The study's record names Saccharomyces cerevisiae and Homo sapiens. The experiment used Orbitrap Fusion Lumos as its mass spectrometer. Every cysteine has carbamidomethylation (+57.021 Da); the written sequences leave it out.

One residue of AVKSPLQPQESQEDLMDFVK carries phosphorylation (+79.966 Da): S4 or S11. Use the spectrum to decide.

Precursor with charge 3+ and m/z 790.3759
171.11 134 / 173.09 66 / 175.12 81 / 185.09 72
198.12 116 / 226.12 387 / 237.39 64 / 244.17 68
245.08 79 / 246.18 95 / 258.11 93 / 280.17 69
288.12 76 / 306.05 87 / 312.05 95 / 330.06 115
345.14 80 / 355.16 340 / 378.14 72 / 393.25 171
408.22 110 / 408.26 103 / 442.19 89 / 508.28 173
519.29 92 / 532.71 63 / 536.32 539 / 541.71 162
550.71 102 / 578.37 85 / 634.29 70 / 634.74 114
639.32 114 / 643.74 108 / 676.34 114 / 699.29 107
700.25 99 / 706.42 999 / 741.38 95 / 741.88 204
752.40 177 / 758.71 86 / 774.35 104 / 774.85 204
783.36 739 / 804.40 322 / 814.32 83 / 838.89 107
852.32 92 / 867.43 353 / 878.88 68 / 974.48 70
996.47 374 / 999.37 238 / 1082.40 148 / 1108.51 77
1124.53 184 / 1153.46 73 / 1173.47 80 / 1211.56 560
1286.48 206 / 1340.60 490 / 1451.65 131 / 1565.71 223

The modification must be on S4, not on S11, to fit y13++ at 783.36, y10 at 1211.56 and y11 at 1340.60. AVKS[+79.9663]PLQPQESQEDLMDFVK, with S4 as the site.

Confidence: 99%
Fragment matches: 706.42 b7-H3PO4, 783.36 y13++, 1211.56 y10, 1340.60 y11, 226.12 int QP, 996.47 y8, 867.43 y7, 355.16 int PQE, 804.40 b7, 1565.71 y13, 774.85 y13-NH3++, 1124.53 y9, 752.40 y6, 508.28 y4, 393.25 y3, 171.11 b2, 198.12 int QP-CO, 639.32 y5, 676.34 b6, 699.29 int PQESQE, 774.35 y13-H2O++, 246.18 y2, 258.11 int QE, 442.19 int PQES, 578.37 b6-H3PO4, 345.14 int QES, 245.08 int ED, 378.14 int S[+79.9663]PL